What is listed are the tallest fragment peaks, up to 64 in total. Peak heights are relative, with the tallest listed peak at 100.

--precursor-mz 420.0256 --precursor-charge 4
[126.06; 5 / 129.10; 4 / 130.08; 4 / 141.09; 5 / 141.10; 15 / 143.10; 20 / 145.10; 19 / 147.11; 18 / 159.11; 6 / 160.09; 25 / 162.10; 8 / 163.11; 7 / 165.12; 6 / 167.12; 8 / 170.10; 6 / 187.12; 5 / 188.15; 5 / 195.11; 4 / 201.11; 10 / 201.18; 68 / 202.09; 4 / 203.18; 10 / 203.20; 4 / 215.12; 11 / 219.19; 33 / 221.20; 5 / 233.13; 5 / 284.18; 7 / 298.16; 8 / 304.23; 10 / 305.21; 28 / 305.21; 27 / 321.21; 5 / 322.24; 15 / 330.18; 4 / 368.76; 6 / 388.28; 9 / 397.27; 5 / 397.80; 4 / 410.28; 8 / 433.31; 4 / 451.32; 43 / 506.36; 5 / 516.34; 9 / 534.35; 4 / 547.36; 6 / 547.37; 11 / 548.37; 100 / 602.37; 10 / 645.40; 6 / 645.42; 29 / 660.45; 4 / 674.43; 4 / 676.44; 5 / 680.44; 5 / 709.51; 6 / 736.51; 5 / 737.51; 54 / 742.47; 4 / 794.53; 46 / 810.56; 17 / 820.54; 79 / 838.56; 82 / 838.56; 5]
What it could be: {"(itraq8)-TK(itraq8)PPPPK(itraq8)": "almost certain"}
Formula: C57[13C]21H133N18[15N]3O18; Calculated mass: 1676.0753 Da; Precursor mass error: -1.2 ppm; Cleavages seen: 5 of 6; Order not fixed by the main ion series: T1-K2
Peak annotations:
[126.06; 5 = none / 129.10; 4 = none / 130.08; 4 = none / 141.09; 5 = none / 141.10; 15 = none / 143.10; 20 = none / 145.10; 19 = none / 147.11; 18 = none / 159.11; 6 = none / 160.09; 25 = none / 162.10; 8 = none / 163.11; 7 = none / 165.12; 6 = none / 167.12; 8 = none / 170.10; 6 = none / 187.12; 5 = none / 188.15; 5 = none / 195.11; 4 = none / 201.11; 10 = none / 201.18; 68 = none / 202.09; 4 = none / 203.18; 10 = none / 203.20; 4 = none / 215.12; 11 = none / 219.19; 33 = none / 221.20; 5 = none / 233.13; 5 = none / 284.18; 7 = none / 298.16; 8 = none / 304.23; 10 = none / 305.21; 28 = cleaved tag / 305.21; 27 = none / 321.21; 5 = none / 322.24; 15 = none / 330.18; 4 = none / 368.76; 6 = none / 388.28; 9 = none / 397.27; 5 = none / 397.80; 4 = none / 410.28; 8 = none / 433.31; 4 = none / 451.32; 43 = y1 / 506.36; 5 = none / 516.34; 9 = none / 534.35; 4 = none / 547.36; 6 = none / 547.37; 11 = none / 548.37; 100 = y2 / 602.37; 10 = none / 645.40; 6 = none / 645.42; 29 = y3 / 660.45; 4 = none / 674.43; 4 = none / 676.44; 5 = none / 680.44; 5 = none / 709.51; 6 = none / 736.51; 5 = none / 737.51; 54 = none / 742.47; 4 = y4 / 794.53; 46 = none / 810.56; 17 = a2 / 820.54; 79 = b2-H2O / 838.56; 82 = b2 / 838.56; 5 = none]

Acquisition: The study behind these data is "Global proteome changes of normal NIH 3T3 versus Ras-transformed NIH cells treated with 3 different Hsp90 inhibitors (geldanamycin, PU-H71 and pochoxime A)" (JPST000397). Taxonomy: Mus musculus. Experimental condition: material: cultured fibroblast cells; time: 24 h treatment; medium: DMEM with 10% fetal bovine serum; mixed in run: normal NIH-3T3 and Ras-transformed NIH-3T3 cells treated with vehicle (DMSO), geldanamycin, PU-H71 or pochoxime A. The peptides result from digestion with trypsin. The experiment used TripleTOF 5600 as its mass spectrometer.